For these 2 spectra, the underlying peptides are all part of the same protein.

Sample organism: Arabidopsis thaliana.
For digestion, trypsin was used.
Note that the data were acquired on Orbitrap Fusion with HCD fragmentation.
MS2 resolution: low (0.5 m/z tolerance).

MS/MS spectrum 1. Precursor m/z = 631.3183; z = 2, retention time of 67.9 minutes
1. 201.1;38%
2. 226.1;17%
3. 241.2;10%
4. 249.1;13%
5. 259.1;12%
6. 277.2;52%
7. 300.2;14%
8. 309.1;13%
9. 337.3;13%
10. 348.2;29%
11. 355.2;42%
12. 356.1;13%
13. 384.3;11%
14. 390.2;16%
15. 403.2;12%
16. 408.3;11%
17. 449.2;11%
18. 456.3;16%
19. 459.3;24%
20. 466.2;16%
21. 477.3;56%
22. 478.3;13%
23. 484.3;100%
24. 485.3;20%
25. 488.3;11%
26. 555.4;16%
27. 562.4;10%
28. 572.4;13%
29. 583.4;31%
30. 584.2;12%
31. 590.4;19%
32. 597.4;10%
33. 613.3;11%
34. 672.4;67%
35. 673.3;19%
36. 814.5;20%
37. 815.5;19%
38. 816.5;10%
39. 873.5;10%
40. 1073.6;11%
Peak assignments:
- 672.4: y7
- 201.1: b2 +SI
- 348.2: b3 +F
- 477.3: b4 +E
- 590.4: b5 +I
- 815.5: b8 +PGA
- 1073.6: b10 +EE
- 300.2: y3-H2O
- 459.3: b4-H2O
- 572.4: b5-H2O
- 449.2: a4
- 562.4: a5
- 478.3: b4 iso1
- 673.3: y7 iso1
- 816.5: b8 iso1
Match: SIFEIPGAEEVA
Confidence: 99%

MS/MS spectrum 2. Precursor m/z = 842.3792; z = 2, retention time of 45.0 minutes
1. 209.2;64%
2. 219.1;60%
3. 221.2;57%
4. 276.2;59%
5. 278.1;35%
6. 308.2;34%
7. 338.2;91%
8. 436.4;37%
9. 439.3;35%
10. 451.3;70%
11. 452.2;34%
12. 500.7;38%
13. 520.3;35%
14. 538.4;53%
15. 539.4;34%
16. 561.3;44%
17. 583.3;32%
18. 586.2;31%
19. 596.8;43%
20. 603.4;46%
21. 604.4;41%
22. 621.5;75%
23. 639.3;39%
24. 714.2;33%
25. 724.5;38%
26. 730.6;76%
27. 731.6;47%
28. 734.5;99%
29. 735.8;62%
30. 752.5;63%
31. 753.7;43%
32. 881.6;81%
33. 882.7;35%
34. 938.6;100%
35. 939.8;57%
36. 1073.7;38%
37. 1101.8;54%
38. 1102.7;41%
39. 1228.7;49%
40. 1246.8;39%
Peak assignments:
- 219.1: y2 +AE
- 276.2: y3 +G
- 439.3: y4 +Y
- 583.3: y6 +SG
- 209.2: b2 +AH
- 338.2: b3 +E
- 451.3: b4 +L
- 538.4: b5 +S
- 639.3: b6 +T
- 752.5: b7 +I
- 881.6: b8 +E
- 938.6: b9 +G
- 1101.8: b10 +Y
- 520.3: b5-H2O
- 621.5: b6-H2O
- 734.5: b7-H2O
- 882.7: b8 iso1
- 939.8: b9 iso1
- 1102.7: b10 iso1
Match: AHELSTIEGYSGYGAE
Confidence: 99%

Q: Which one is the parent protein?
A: LL-diaminopimelate aminotransferase, chloroplastic (DAP, Q93ZN9).

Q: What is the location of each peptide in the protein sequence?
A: AHELSTIEGYSGYGAE (117-132), SIFEIPGAEEVA (286-297).

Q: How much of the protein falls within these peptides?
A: Residue count: 28 covered of 461 total (6%).